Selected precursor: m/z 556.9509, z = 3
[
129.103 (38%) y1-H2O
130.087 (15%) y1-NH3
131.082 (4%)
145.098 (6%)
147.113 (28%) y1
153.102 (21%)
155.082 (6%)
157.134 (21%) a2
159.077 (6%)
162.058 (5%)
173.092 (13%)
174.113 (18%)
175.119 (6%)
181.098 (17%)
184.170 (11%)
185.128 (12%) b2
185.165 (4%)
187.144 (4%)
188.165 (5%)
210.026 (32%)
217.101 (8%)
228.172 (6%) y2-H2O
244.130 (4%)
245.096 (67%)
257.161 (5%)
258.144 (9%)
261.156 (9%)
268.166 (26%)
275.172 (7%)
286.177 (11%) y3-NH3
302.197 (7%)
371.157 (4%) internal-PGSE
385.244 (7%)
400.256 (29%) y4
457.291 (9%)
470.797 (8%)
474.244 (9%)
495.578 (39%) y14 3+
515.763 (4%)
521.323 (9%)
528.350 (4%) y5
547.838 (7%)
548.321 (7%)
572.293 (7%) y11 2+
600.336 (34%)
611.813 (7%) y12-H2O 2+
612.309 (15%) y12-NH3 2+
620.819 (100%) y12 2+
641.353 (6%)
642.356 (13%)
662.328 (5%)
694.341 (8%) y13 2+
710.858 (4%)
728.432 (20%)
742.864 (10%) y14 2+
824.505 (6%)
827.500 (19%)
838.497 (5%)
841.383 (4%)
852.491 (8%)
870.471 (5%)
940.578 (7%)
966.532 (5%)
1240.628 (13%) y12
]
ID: LAPM(ox)PGSENNNKPGVK (99%)
Explained intensity: 42%; Organism: Ectocarpus siliculosus; Measured neutral mass: 1667.831 Da; Order not shown by the fragments: L1-A2, G6-N11, P13-V15

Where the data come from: The sample under study is from Ectocarpus siliculosus. Recorded for this sample: strain: Ec32; material: histones from isolated nuclei; extract: acid-extracted histones, SDS-PAGE gel band, protease digest. The peptides result from digestion with trypsin. Fragment spectra were generated by HCD and measured on Q Exactive HF-X.